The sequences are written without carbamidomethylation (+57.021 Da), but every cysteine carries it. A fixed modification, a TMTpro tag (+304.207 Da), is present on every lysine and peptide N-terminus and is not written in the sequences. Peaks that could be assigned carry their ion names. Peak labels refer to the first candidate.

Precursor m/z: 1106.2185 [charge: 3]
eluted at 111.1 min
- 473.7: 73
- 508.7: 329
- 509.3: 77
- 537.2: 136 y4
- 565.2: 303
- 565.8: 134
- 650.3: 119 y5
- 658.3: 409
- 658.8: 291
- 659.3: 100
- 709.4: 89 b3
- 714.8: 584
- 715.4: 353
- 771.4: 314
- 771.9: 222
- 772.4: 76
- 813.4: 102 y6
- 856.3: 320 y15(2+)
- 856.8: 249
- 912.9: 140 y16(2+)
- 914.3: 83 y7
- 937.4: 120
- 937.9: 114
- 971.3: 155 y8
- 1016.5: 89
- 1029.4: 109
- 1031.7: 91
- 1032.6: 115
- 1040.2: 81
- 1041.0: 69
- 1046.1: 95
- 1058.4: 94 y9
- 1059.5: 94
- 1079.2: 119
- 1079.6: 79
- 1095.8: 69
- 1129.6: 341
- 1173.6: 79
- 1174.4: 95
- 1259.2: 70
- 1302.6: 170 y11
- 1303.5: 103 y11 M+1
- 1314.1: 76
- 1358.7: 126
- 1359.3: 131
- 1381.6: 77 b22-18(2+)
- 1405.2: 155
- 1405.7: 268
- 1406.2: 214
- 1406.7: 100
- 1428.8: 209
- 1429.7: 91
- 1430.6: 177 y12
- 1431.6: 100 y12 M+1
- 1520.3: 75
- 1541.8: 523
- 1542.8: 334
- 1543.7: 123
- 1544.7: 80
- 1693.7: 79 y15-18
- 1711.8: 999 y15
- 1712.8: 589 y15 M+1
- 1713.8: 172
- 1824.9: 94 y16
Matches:
1) M[Oxidation]WAQDGALWLLPALQEDSGTYICTTR 98%
Mods: oxidation on M1
Molecular formula: C141[13C]7H227N35[15N]2O45S2
Calculated mass: 3315.6229 Da
Precursor mass error: +3.3 ppm
Bonds covered: 11 of 25
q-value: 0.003

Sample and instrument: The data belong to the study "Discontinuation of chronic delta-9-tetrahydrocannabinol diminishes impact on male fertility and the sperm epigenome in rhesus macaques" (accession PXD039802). Species sampled: Macaca mulatta. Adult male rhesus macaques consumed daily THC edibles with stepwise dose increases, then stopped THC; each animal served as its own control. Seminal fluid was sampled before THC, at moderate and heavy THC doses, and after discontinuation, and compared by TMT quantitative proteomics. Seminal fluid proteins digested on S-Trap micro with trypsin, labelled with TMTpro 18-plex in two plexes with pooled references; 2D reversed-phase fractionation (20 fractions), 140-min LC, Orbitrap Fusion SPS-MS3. Recorded for this sample: run type: fraction series; material: seminal fluid; mixed conditions: pre-THC, moderate THC, heavy THC and post-discontinuation samples plus pooled reference. Digestion enzyme: trypsin. Instrument of acquisition: Orbitrap Fusion. Fragment m/z values are accurate only to about 0.5.